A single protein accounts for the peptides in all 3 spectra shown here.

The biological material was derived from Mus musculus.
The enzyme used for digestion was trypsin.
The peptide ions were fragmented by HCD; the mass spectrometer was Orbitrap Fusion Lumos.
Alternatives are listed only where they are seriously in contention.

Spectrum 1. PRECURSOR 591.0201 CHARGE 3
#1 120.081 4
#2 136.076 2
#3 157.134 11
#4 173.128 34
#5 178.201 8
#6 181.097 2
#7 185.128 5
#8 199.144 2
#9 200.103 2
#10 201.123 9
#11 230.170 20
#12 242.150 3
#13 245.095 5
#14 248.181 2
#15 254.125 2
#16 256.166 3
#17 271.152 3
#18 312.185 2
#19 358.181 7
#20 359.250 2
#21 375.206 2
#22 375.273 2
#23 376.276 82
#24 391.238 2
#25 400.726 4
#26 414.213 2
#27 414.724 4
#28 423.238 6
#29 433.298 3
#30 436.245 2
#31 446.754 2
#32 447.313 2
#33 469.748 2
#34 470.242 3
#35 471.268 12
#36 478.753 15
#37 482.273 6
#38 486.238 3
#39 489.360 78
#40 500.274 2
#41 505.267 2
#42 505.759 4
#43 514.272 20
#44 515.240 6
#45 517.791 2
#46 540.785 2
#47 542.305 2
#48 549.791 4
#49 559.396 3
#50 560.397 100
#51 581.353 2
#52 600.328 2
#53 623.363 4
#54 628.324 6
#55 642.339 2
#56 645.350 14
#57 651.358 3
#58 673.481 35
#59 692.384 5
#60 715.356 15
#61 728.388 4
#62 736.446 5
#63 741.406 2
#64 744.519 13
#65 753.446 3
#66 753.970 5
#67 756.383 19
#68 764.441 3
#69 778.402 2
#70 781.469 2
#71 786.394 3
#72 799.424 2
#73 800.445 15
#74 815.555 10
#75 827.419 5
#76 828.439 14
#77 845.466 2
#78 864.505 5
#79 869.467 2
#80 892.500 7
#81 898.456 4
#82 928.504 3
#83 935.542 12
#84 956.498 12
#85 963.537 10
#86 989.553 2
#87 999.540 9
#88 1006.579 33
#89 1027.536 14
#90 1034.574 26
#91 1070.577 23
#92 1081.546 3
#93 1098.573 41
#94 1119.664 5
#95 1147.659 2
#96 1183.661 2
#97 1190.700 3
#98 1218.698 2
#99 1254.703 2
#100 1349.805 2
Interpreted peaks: y1 +K[+229.1629] = 376.276; y2 +L = 489.360; y3 +A = 560.397; y4 +I = 673.481; y5 +A = 744.519; y6 +A = 815.555; b2 +SI = 201.123; b4 +NR = 471.268; b6 +PM[+15.9949] = 715.356; b6²⁺ = 358.181; b7 +L = 828.439; b7²⁺ = 414.724; b8 +Q = 956.498; b8²⁺ = 478.753; b9 +A = 1027.536; b9²⁺ = 514.272; b10 +A = 1098.573; b10²⁺ = 549.791; y1-NH3 = 359.250; b6-CH4SO = 651.358; b7-CH4SO = 764.441; b8-CH4SO = 892.500; b8-H2O²⁺ = 469.748; b8-NH3²⁺ = 470.242; b9-CH4SO = 963.537; b9-H2O²⁺ = 505.267; b9-NH3²⁺ = 505.759; b10-CH4SO = 1034.574; b10-NH3 = 1081.546; b10-H2O²⁺ = 540.785; b11-CH4SO = 1147.659; b12-CH4SO = 1218.698; a2 = 173.128; a7 = 800.445; a8 = 928.504; a9 = 999.540; a10 = 1070.577; int AI-CO = 157.134; int AI = 185.128; int QA = 200.103; int LQ = 242.150; int PM[+15.9949] = 245.095; int AAI = 256.166; int NR = 271.152; int PM[+15.9949]LQ = 486.238; int NRPM[+15.9949] = 515.240; cleaved tag = 230.170
Rank 1: SINRPM[+15.9949]LQAAIALK[+229.1629]
Estimated probability: 95%
Also possible: none found

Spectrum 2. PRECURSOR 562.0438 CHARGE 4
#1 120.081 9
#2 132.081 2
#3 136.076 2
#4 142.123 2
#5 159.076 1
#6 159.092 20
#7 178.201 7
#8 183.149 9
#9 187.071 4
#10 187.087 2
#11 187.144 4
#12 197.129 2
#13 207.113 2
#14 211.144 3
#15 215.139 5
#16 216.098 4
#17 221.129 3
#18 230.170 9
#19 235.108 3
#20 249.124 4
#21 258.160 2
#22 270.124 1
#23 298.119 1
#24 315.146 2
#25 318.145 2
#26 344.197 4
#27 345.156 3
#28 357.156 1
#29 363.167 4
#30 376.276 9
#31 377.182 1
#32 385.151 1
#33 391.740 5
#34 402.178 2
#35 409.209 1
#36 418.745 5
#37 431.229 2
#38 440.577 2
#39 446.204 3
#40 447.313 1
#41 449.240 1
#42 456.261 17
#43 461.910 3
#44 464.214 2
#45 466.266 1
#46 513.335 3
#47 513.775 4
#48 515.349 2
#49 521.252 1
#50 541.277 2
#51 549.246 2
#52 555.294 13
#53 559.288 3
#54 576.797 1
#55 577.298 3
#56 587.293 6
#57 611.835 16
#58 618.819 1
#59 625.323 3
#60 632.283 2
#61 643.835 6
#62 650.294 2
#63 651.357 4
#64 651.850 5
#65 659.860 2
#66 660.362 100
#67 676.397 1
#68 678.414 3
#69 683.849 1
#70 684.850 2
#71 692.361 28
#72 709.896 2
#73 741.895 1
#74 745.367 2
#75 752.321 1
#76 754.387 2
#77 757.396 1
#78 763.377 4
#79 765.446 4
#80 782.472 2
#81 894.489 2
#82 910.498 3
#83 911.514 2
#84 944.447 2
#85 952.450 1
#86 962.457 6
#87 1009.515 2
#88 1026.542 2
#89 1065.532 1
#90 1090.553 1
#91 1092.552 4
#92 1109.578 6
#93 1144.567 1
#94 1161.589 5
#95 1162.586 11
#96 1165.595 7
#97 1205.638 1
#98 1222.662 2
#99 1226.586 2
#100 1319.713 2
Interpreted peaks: y1 +K[+229.1629] = 376.276; y4 +SYR = 782.472; y4²⁺ = 391.740; y5 +E = 911.514; y5²⁺ = 456.261; y6 +D = 1026.542; y6²⁺ = 513.775; y7²⁺ +M[+15.9949] = 587.293; y8²⁺ +L = 643.835; y9²⁺ +P = 692.361; y9³⁺ = 461.910; y10²⁺ +V = 741.895; b2 +IT = 215.139; b4 +FS = 449.240; b5 +Q = 577.298; b6 +W = 763.377; y2-NH3 = 515.349; y3-NH3 = 678.414; y4-NH3 = 765.446; y5-NH3 = 894.489; y6-NH3 = 1009.515; y7-CH4SO = 1109.578; y7-CH4SO²⁺ = 555.294; y8-CH4SO = 1222.662; y8-CH4SO²⁺ = 611.835; y9-CH4SO = 1319.713; y9-CH4SO²⁺ = 660.362; y9-NH3²⁺ = 683.849; y10-CH4SO²⁺ = 709.896; b2-H2O = 197.129; b3-H2O = 344.197; b4-H2O = 431.229; b5-H2O = 559.288; b6-H2O = 745.367; a2 = 187.144; int FSQ-H2O = 345.156; int FSQ = 363.167; int SQW = 402.178; int TFSQ = 464.214; int FSQW = 549.246; immonium F = 120.081; immonium Y = 136.076; immonium W = 159.092; cleaved tag = 230.170
Rank 1: ITFSQWVPLM[+15.9949]DESYRK[+229.1629]
Estimated probability: 99%
Also possible: none found

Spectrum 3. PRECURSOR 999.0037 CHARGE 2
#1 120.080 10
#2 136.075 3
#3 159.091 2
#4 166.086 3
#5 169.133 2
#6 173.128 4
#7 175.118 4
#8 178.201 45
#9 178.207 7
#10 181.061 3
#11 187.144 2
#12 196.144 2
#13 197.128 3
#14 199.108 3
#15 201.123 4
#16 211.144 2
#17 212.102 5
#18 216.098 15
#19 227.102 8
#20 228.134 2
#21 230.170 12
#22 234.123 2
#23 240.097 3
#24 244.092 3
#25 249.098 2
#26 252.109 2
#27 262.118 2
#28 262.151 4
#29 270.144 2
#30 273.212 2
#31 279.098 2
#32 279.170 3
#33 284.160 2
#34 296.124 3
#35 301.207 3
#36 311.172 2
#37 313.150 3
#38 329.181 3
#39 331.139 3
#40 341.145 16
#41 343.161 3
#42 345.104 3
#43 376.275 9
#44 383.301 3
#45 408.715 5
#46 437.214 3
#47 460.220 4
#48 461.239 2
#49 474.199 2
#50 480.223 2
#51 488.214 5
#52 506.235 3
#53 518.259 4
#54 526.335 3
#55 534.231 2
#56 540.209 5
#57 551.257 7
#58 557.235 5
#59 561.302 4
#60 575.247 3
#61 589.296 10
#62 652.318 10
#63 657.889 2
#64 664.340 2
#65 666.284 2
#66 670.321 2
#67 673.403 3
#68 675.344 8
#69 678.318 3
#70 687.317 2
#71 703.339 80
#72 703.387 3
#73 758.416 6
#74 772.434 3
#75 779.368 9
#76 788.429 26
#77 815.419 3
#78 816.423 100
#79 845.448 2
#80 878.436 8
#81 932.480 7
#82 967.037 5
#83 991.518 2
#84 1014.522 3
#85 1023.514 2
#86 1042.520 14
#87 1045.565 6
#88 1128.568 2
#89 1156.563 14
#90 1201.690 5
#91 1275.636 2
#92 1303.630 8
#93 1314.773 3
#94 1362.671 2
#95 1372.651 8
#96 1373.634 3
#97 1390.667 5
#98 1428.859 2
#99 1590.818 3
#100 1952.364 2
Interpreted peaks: y1 +F = 166.086; y2 +I = 279.170; b1 +[+229.1629]-A = 301.207; b2 +C[+57.0215] = 461.239; b3 +G = 518.259; b4 +A = 589.296; b5 +N = 703.339; b6 +L = 816.423; b8 +PE = 1042.520; b9 +N = 1156.563; b10 +F = 1303.630; b11 +S = 1390.667; b11-H2O = 1372.651; b11-NH3 = 1373.634; a1 = 273.212; a4 = 561.302; a5 = 675.344; a6 = 788.429; a8 = 1014.522; a9 = 1128.568; a10 = 1275.636; a11 = 1362.671; int SI-CO = 173.128; int PE-CO = 199.108; int SI = 201.123; int LP = 211.144; int SQ = 216.098; int PE = 227.102; int NL = 228.134; int NF-CO = 234.123; int EN = 244.092; int NF = 262.118; int ISQ-H2O = 311.172; int ISQ = 329.181; int PEN = 341.145; int PENF = 488.214; int PENFS = 575.247; immonium F = 120.080; cleaved tag = 230.170
Rank 1: [+229.1629]-AC[+57.0215]GANLPENFSISQIF
Estimated probability: 99%
Also possible: none found

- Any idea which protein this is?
  Bifunctional epoxide hydrolase 2 (Ephx2, P34914).

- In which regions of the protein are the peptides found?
  ITFSQWVPLMDESYRK (58-73), ACGANLPENFSISQIF (77-92), SINRPMLQAAIALK (100-113).

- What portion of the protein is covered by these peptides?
  The peptides cover 46 of the 554 residues, i.e. 8%.